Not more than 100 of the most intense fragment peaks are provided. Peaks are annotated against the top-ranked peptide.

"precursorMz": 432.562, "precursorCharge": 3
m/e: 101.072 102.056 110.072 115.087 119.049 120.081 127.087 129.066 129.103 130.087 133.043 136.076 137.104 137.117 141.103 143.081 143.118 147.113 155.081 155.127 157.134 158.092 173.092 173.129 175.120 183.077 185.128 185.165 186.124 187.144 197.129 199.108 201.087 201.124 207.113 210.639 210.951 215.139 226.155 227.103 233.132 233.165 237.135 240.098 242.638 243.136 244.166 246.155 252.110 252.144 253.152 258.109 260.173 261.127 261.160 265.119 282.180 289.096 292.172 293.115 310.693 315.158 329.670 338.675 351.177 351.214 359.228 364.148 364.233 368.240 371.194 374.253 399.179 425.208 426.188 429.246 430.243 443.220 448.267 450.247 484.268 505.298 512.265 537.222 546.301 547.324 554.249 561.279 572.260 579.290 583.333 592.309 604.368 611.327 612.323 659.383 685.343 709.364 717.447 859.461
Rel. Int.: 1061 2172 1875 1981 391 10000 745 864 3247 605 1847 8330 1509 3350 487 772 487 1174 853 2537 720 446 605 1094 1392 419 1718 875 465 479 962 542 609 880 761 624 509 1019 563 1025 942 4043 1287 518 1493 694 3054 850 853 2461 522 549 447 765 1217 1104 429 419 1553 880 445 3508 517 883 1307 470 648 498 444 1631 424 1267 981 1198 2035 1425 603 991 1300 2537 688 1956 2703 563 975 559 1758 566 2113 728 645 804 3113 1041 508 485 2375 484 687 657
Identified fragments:
155.127 → y1 +K[Label:13C(6)15N(2)]
315.158 → y2 +C[Carbamidomethyl]
443.220 → y3 +Q
572.260 → y4 +E
685.343 → y5 +I
252.144 → b2 +DK[Label:13C(6)15N(2)]
399.179 → b3 +M[Oxidation]
512.265 → b4 +L
611.327 → b5 +V
137.117 → y1-18
425.208 → y3-18
426.188 → y3-17
554.249 → y4-18
448.267 → b4-64
484.268 → a4
101.072 → Imm-Q
102.056 → Imm-E
133.043 → Imm-C(cam)
Call: DK[Label:13C(6)15N(2)]M[Oxidation]LVIEQC[Carbamidomethyl]K[Label:13C(6)15N(2)]
ID confidence: near certain, 99%
Molecular formula: C41[13C]12H94N10[15N]4O18S2
Matched intensity: 26%
Bonds covered: 8 of 9
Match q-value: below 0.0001
Order taken from the database: D1-K2

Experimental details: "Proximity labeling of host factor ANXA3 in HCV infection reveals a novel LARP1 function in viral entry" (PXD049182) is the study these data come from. SILAC-labeled Huh7.5 cells, biotin labeling, streptavidin pull-down of mixed light/heavy lysates, SDS-PAGE and in-gel trypsin digestion; nanoAcquity C18 60 min gradient, Q Exactive DDA top15 HCD. Conditions of this sample: organism: Homo sapiens; hepatitis C virus; strain: Huh7.5; material: cell lysate streptavidin pull-down; extract: biotinylated proteins, streptavidin enrichment, in-gel trypsin digest. The proteins were cleaved with trypsin. Instrument used: Q Exactive. Fragmentation used: HCD.